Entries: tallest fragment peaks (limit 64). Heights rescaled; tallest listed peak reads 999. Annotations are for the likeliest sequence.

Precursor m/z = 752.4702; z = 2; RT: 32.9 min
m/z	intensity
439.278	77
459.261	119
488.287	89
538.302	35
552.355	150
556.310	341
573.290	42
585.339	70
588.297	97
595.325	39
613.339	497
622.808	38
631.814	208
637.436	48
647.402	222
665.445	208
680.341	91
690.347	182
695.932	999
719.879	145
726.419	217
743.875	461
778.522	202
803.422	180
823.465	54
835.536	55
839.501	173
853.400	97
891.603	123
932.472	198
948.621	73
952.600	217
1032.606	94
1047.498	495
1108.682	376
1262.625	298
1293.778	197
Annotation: {"695.932": "y14++", "613.339": "y7", "1108.682": "y12", "556.310": "y6", "647.402": "y13++", "726.419": "y8", "952.600": "y10", "665.445": "b6", "778.522": "b7", "1293.778": "y13", "839.501": "y9", "552.355": "b5", "891.603": "b8", "459.261": "y5", "948.621": "b9", "595.325": "y7-H2O", "538.302": "y6-H2O"}
Matches:
#1 IPK(+57.02)GVLLIGPPGTGK (75%)

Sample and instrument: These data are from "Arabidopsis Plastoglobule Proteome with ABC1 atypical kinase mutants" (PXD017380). The biological source of the sample is Arabidopsis thaliana. The sample: strain: Col-0; time: 2.5 weeks growth; medium: soil, 16 hour photoperiod. The digesting enzyme was trypsin. The mass spectrometer used for acquisition was Q Exactive.